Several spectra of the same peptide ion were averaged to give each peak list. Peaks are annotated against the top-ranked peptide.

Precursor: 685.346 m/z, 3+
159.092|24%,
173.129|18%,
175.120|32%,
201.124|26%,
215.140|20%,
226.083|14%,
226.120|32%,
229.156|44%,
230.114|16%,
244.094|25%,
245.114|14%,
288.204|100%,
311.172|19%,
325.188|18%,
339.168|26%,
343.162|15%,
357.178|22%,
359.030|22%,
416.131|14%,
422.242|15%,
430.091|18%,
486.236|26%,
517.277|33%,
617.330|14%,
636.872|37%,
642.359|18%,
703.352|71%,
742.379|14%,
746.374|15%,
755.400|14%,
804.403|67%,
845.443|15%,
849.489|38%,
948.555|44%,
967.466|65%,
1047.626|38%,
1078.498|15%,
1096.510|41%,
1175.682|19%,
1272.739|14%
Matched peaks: 175.12 -> y(1); 288.20 -> y(2); 517.28 -> y(4); 703.35 -> y(5); 804.40 -> y(6); 967.47 -> y(7); 1096.51 -> y(8); 244.09 -> b(2); 357.18 -> b(3); 617.33 -> b(5); 746.37 -> b(6); 845.44 -> b(7); 1078.50 -> y(8)-H2O; 226.08 -> b(2)-H2O; 339.17 -> b(3)-H2O; 486.24 -> b(4)-H2O; 343.16 -> internal NDI; 159.09 -> immonium W
Assignment: ENLFIEVLEYTWNDIR
Est. probability: 99%
Other possibilities: n/a
Modified residues: none
Theoretical neutral mass: 2053.0157 Da
Intensity explained: 55%
Backbone bonds with an ion: 12 of 15
Order not shown by the fragments: E1-N2, F4-I5, N13-D14

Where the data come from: Sample origin: Escherichia coli. The technique used to fragment the peptides was HCD.